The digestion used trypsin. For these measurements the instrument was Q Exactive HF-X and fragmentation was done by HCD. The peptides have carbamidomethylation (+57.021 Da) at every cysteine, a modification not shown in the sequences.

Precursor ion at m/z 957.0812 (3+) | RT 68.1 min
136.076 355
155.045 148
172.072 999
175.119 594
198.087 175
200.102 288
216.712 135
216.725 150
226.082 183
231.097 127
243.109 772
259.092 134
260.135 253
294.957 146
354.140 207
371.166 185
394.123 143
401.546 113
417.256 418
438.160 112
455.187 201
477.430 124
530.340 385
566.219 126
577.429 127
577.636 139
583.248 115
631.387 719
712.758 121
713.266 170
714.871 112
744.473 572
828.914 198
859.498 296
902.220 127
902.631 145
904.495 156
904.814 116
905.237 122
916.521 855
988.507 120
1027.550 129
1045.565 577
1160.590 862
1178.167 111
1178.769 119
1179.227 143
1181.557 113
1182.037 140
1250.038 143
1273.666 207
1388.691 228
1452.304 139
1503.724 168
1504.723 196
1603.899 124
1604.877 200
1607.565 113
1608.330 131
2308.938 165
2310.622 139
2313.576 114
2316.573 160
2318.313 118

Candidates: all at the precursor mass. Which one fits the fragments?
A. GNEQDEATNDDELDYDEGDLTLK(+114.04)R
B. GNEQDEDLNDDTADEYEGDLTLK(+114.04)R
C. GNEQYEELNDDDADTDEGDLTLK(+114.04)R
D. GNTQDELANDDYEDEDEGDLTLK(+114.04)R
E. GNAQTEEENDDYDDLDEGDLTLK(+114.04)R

Result: E, GNAQTEEENDDYDDLDEGDLTLK(+114.04)R. Ion matches (b and y): 10 for A, 9 for B, 10 for C, 10 for D and 16 for E.

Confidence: 0.99
Interpreted peaks: 136.076 -> immonium Y, 155.045 -> b2-17, 172.072 -> b2, 175.119 -> y1, 200.102 -> internal AQ, 226.082 -> b3-17, 231.097 -> internal TE, 243.109 -> b3, 259.092 -> internal EE, 354.140 -> b4-17, 371.166 -> b4, 394.123 -> internal DDY, 417.256 -> y2, 455.187 -> b5-17, 530.340 -> y3, 583.248 -> b6-18, 631.387 -> y4, 713.266 -> b7-17, 744.473 -> y5, 859.498 -> y6, 916.521 -> y7, 1027.550 -> y8-18, 1045.565 -> y8, 1160.590 -> y9, 1250.038 -> y20^2, 1273.666 -> y10, 1388.691 -> y11, 1503.724 -> y12, 1504.723 -> y12 M+1